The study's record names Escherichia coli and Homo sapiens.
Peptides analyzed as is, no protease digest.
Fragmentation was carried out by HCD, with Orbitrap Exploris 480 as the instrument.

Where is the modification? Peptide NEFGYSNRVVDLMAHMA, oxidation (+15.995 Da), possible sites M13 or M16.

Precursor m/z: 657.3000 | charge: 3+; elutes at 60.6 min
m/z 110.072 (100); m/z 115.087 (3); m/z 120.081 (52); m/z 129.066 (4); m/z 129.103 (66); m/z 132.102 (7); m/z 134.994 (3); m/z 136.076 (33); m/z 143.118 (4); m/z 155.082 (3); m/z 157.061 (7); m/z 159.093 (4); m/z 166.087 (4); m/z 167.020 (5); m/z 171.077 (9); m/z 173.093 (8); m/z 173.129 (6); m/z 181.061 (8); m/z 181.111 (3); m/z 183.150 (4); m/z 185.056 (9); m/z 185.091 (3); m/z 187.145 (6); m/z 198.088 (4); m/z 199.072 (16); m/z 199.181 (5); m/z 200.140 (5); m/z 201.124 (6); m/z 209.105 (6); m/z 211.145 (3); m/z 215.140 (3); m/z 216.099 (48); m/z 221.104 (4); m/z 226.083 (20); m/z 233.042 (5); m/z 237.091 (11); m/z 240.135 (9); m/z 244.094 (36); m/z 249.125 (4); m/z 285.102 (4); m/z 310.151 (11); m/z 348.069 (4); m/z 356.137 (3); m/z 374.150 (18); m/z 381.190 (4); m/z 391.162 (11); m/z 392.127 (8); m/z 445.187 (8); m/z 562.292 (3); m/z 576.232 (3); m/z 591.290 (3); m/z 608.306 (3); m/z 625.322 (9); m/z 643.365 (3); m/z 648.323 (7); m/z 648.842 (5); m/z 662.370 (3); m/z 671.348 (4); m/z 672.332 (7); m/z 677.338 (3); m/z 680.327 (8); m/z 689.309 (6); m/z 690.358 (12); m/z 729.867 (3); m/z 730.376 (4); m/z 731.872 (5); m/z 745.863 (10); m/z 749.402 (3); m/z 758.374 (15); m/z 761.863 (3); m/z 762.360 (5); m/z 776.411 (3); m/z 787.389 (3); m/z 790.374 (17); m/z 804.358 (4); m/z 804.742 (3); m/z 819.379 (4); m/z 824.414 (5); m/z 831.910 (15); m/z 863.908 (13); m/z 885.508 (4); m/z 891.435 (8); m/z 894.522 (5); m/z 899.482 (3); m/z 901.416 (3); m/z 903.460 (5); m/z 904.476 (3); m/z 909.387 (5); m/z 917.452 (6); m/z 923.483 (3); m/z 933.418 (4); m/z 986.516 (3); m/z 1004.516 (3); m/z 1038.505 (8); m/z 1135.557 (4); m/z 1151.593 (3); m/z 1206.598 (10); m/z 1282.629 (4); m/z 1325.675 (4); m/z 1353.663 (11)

Modified at M16: NEFGYSNRVVDLMAHM[+15.9949]A. Ion(s) y2 at 237.091, y3 at 374.150 and y4 at 445.187: match for M16, no match for M13.

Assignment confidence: very strong
Fragment ions:
- immonium H, 110.07
- immonium F, 120.08
- immonium Y, 136.08
- y2-CH4SO, 173.09
- internal AH, 209.11
- a2, 216.10
- b2-H2O, 226.08
- y2, 237.09
- b2, 244.09
- internal HM[+15.9949], 285.10
- y3-CH4SO, 310.15
- y3-H2O, 356.14
- y3, 374.15
- y4-CH4SO, 381.19
- b3, 391.16
- y4, 445.19
- y5, 576.23
- y12^2+, 680.33
- y6, 689.31
- y13-CH4SO^2+, 729.87
- y14-CH4SO^2+, 758.37
- y13^2+, 761.86
- y13^2+ iso1, 762.36
- y14^2+, 790.37
- y15-CH4SO^2+, 831.91
- y15^2+, 863.91